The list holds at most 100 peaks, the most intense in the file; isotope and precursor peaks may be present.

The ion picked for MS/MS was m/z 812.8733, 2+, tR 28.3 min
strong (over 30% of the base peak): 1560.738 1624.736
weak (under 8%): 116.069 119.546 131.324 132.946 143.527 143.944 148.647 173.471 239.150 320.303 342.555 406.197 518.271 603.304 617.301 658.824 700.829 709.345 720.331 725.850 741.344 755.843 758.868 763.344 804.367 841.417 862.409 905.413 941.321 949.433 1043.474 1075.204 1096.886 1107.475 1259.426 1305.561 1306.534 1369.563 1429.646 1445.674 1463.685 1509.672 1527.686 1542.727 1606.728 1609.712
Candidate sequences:
  VRFDSDAASQRM(+15.99)EP - good, 90%
Mods: oxidation on M12
Theoretical neutral mass: 1623.7311 Da
Bond coverage: 7 of 13
Protein match: HLA class I histocompatibility antigen, A alpha chain (HLA-A, P04439)
Organism: Homo sapiens
Order not fixed by the main ion series: V1-R2, F3-D4, S5-D6, Q10-R11, M12-E13
Fragment matches:
116.069	y1
239.150	b2-NH3
518.271	b4
617.301	b11 2+
720.331	b6
763.344	y6
841.417	y8-CH4SO
862.409	b8
905.413	y8
949.433	b9
1043.474	y10-CH4SO
1107.475	y10
1305.561	y12-CH4SO
1369.563	y12
1445.674	b13-CH4SO
1509.672	b13
1624.736	p

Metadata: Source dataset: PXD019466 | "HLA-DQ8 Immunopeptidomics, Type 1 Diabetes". Species sampled: Homo sapiens. Sample details: material: B lymphoblastoid cells (EBV-transformed), HLA-DQ8 immunopurified peptides; extract: anti-HLA-DQ immunoaffinity, acid elution. Protease: none. Instrument for these spectra: Orbitrap Fusion.